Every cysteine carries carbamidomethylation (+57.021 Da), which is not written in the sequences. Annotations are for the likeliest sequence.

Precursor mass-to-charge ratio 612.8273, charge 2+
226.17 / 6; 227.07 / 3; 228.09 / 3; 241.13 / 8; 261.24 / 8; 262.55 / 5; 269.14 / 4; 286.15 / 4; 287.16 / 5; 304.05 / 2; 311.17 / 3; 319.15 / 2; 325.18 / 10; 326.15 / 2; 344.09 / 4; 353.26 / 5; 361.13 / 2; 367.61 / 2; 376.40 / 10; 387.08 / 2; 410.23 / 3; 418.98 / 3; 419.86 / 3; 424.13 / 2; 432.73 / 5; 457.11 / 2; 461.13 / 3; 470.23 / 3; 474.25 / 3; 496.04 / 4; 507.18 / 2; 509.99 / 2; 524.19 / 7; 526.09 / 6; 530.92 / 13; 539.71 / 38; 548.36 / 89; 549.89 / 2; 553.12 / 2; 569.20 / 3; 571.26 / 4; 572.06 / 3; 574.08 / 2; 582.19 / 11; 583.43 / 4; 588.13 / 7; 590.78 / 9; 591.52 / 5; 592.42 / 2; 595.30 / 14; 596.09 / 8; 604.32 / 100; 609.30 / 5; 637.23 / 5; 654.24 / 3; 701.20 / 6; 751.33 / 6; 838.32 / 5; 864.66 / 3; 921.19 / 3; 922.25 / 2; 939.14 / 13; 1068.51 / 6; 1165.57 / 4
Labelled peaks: 304.05 [y2 +RE], 361.13 [y3 +G], 474.25 [y4 +L], 588.13 [y5 +N], 701.20 [y6 +I], 838.32 [y7 +H], 939.14 [y8 +T], 1068.51 [y9 +E], 387.08 [b3 +RET], 524.19 [b4 +H], 637.23 [b5 +I], 751.33 [b6 +N], 376.40 [b6 2+], 539.71 [b9 2+ +LGR], 344.09 [y3-NH3], 457.11 [y4-NH3], 571.26 [y5-NH3], 269.14 [b2-NH3], 507.18 [b4-NH3]
Best hit: RETHINLGRE
Match confidence: confident
Mods: none
Share of listed intensity explained: 25%
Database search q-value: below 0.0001
Source protein: Immunity protein YwqK (ywqK, P96723)
Residues: 145-154
Protein's organism: Bacillus subtilis
Neutral mass: 1223.640 Da
Residues the ladder does not order: none

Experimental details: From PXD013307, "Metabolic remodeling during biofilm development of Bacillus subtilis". The sample originates from Bacillus subtilis subsp. subtilis NCIB 3610 = ATCC 6051 = DSM 10. Cleavage enzyme: trypsin. Note that fragmentation was by HCD. Fragment tolerance: 0.5 m/z.